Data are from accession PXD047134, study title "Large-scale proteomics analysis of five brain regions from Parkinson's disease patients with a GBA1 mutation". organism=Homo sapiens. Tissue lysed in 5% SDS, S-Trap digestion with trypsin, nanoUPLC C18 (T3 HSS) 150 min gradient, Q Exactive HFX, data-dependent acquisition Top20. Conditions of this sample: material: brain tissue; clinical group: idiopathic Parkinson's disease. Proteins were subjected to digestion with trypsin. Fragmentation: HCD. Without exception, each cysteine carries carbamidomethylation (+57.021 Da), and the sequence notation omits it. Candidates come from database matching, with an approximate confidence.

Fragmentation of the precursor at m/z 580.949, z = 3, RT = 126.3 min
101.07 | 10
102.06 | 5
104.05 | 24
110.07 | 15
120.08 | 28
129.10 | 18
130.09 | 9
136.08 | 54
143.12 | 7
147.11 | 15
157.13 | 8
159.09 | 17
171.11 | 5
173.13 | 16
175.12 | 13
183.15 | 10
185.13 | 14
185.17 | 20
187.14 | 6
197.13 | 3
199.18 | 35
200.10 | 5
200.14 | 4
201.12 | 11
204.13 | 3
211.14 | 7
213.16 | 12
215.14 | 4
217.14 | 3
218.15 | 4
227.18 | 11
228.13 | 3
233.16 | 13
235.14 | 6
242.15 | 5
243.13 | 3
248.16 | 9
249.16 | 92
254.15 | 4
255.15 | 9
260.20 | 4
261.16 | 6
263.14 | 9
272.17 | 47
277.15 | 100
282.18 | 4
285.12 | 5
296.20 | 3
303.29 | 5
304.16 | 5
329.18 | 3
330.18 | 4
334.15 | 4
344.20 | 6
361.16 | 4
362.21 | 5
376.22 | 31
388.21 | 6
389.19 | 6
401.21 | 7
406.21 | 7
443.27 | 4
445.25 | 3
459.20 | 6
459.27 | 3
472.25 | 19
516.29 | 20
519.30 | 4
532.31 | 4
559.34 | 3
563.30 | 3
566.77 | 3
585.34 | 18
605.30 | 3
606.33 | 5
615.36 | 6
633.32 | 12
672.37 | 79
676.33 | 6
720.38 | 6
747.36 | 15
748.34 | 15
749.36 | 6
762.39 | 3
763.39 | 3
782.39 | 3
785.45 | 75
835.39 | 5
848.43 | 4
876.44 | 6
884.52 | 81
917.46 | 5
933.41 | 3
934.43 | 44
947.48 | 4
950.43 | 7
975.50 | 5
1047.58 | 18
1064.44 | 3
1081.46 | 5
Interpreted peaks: 101.07: imm(Q) | 104.05: imm(M) | 120.08: imm(F) | 129.10: y1-H2O | 130.09: y1-NH3 | 147.11: y1 | 233.16: a2 | 261.16: b2 | 344.20: b3-H2O | 362.21: b3 | 389.19: y3-NH3 | 406.21: y3 | 443.27: b4-H2O | 519.30: y4 | 532.31: b5 | 606.33: y5 | 720.38: y6 | 835.39: y7 | 933.41: y8-NH3 | 950.43: y8 | 1064.44: y9-NH3 | 1081.46: y9
Suggested sequence: IFTVAQMDDNSIQMK, strong, 90%
Molecular formula: C74H121N19O25S2 | Bonds covered: 11 of 14 | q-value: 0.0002
Probable second peptide in the scan: IYVISLAEPR (2+, m/z 580.84): 175.12: y1 | 272.17: y2 | 277.15: b2 | 376.22: b3 | 401.21: y3 | 472.25: y4 | 585.34: y5 | 672.37: y6 | 785.45: y7 | 884.52: y8 | 1047.58: y9